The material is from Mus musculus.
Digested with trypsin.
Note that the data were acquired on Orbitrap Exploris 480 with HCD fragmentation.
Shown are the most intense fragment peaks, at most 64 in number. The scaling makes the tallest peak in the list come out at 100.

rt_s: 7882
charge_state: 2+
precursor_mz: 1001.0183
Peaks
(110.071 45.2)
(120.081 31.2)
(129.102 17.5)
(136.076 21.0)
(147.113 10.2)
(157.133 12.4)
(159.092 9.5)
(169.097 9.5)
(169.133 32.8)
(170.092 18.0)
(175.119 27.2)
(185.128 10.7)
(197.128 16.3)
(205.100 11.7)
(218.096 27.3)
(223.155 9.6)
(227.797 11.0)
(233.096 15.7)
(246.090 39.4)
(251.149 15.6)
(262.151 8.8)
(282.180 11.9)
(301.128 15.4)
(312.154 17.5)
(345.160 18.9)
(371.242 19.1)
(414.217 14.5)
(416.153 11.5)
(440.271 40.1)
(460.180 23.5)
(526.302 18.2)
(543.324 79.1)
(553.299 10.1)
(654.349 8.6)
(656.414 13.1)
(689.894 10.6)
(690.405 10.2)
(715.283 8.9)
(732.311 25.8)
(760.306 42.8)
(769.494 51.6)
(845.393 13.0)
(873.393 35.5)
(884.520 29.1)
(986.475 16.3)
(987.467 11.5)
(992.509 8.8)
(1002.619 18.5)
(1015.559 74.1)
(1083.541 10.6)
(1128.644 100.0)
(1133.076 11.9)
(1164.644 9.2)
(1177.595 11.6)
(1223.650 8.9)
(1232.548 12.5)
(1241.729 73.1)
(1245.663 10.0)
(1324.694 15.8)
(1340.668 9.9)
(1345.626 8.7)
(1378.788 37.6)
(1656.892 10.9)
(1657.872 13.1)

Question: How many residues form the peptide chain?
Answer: Length: 17 residues.

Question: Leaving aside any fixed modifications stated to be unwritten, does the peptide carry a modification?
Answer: Modifications to report: none.

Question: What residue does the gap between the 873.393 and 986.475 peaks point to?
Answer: Observed difference: 113.082. Matching residue: leucine or isoleucine (L/I). Residue mass: 113.084.

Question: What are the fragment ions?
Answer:
1128.644: y10
543.324: y5
1015.559: y9
1241.729: y11
769.494: y7
110.071: imm. H
760.306: b6
246.090: b2
1378.788: y12
873.393: b7
884.520: y8
218.096: a2
175.119: y1
732.311: a6
136.076: imm. Y
345.160: b3
526.302: y5-NH3
986.475: b8
251.149: internal HL
301.128: internal YH
414.217: internal YHL
656.414: y6
845.393: a7
1232.548: b10
157.133: internal AI-CO
282.180: internal IPA
416.153: internal DYH
1656.892: y14
185.128: internal AI
689.894: y12^2
223.155: internal HL-CO
169.097: internal PA
262.151: y2
992.509: precursor-NH3^2
1345.626: b11

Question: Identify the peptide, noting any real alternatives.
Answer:
1. NMVDYHLIMDLIPAISR (prob. 99%)

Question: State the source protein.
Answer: RNA cytidine acetyltransferase (Nat10, Q8K224), residues 831 to 847.